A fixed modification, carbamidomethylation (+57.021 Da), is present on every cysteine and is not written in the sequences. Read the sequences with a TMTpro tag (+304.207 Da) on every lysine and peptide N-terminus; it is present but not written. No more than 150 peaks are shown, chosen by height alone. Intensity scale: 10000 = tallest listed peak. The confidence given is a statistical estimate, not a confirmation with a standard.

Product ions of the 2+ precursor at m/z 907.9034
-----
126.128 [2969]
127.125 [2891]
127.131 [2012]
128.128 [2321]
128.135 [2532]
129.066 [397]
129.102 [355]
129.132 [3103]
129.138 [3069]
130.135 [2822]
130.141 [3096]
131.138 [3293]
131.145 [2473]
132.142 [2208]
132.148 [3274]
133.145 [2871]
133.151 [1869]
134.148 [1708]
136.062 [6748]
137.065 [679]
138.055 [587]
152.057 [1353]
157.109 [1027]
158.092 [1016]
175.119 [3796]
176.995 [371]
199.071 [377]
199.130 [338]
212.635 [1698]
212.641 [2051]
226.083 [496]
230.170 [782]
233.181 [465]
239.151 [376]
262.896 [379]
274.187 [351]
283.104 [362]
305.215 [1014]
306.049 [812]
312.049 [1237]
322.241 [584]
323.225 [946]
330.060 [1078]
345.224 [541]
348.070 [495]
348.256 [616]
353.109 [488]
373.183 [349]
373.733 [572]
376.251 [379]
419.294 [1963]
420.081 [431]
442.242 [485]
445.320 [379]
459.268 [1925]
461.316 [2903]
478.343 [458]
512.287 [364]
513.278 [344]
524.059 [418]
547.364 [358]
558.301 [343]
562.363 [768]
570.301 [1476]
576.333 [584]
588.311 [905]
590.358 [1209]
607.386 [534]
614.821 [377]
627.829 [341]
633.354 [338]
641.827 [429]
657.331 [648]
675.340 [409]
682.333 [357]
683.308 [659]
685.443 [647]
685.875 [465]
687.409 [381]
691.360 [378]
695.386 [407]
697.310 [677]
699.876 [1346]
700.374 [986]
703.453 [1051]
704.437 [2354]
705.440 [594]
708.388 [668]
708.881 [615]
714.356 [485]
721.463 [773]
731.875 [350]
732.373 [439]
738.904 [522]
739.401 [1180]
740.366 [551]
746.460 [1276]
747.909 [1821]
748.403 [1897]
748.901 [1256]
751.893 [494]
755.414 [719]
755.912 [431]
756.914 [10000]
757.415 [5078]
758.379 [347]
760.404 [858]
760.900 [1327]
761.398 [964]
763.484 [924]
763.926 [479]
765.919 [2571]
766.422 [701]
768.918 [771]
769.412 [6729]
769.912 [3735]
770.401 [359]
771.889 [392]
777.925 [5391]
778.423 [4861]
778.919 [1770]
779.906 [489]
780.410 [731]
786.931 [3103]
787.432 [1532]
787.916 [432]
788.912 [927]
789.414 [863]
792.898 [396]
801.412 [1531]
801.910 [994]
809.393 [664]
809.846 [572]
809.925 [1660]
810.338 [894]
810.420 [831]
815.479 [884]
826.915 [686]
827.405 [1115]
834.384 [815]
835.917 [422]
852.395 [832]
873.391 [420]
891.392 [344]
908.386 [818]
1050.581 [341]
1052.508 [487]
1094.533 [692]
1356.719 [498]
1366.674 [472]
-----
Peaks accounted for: y1 (175.119), y2 (274.187), y3 (345.224), y4 (459.268), y5 (588.311), b1 (461.316), b2 (590.358), b3 (746.460), y1-H2O (157.109), y1-NH3 (158.092), y4-NH3 (442.242), y5-H2O (570.301), y6-H3PO4 (657.331), b4-H3PO4 (815.479), a2 (562.363), cleaved tag (305.215), reporter (126.128), reporter (127.125), reporter (127.131), reporter (128.128), reporter (128.135), reporter (129.132), reporter (129.138), reporter (130.135), reporter (130.141), reporter (131.138), reporter (131.145), reporter (132.142), reporter (132.148), reporter (133.145), reporter (133.151), reporter (134.148)
Putative peptide: RERS(+79.97)M(+15.99)S(+79.97)ENAVR (99%)
Modifications: phosphorylation on S4, oxidation on M5 and phosphorylation on S6
Calculated monoisotopic mass: 1813.7868 Da
Error: +3.0 ppm
Explained intensity: 33%
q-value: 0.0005
Taxon: Mus musculus
Precursor neutral mass: 1813.792 Da
Stretches of unproven order: S4-S6

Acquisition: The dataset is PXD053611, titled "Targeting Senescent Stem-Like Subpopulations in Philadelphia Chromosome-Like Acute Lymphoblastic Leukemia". Species: Mus musculus. Conditions of this sample: run type: fraction series; material: leukemia cells from xenograft; health: CRLF2-rearranged Ph-like B-cell acute lymphoblastic leukemia; treatment: ruxolitinib in vivo; extract: TiO2 phosphopeptide enrichment; mixed channels: ruxolitinib 0, 3, 7, 28, 56 days in two xenograft models; fraction: 7. The protease here was trypsin. Mass spectrometer: Q Exactive HF. Fragmentation method: HCD.